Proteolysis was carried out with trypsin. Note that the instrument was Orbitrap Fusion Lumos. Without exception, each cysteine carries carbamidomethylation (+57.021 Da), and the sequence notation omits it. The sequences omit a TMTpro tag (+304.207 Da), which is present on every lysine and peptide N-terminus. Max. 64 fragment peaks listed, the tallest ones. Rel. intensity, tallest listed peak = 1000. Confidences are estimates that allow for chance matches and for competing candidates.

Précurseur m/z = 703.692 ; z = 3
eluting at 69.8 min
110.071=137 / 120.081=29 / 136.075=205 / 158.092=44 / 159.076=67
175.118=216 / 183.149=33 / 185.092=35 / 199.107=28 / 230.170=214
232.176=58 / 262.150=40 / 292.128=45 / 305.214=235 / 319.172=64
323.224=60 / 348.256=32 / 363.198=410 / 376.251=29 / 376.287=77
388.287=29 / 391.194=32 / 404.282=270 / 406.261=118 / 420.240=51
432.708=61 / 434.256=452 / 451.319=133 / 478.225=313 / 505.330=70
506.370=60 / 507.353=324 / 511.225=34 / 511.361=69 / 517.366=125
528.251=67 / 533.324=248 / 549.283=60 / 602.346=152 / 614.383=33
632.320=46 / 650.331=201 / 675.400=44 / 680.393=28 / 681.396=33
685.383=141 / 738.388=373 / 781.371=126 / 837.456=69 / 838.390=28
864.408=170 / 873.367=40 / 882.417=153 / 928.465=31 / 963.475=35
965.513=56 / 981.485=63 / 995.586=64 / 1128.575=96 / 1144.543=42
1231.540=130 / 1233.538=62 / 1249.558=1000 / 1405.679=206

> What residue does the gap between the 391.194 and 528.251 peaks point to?
The two peaks differ by 137.057; this matches histidine (H), residue mass 137.059.

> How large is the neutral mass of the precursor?
The expression (m/z − 1.00728) × 3 evaluates to 2108.054 Da.

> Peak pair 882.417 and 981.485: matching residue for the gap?
A residue mass of 99.068, that of valine (V), matches the observed gap of 99.068.

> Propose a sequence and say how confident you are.
DETMTVYQVPIHSER
Conf.: 0.99
Also possible: none close

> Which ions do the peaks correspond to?
110.071 (H immonium), 136.075 (Y immonium), 158.092 (y_1-NH3), 175.118 (y_1), 305.214 (tag ion), 391.194 (y_3), 420.240 (b_1), 511.225 (y_4-NH3), 528.251 (y_4), 549.283 (b_2), 632.320 (b_3-H2O), 650.331 (b_3), 738.388 (y_6), 781.371 (b_4), 837.456 (y_7), 864.408 (b_5-H2O), 882.417 (b_5), 963.475 (b_6-H2O), 965.513 (y_8), 981.485 (b_6), 1128.575 (y_9), 1144.543 (b_7)

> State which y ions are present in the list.
y1, y3, y4, y6, y7, y8 and y9.

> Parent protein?
Zinc phosphodiesterase ELAC protein 2 (Elac2, Q80Y81), residues 167 to 181.

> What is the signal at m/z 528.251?
The peak at m/z 528.251 is assigned to y_4, which represents the last 4 residues (HSER), charge 1+.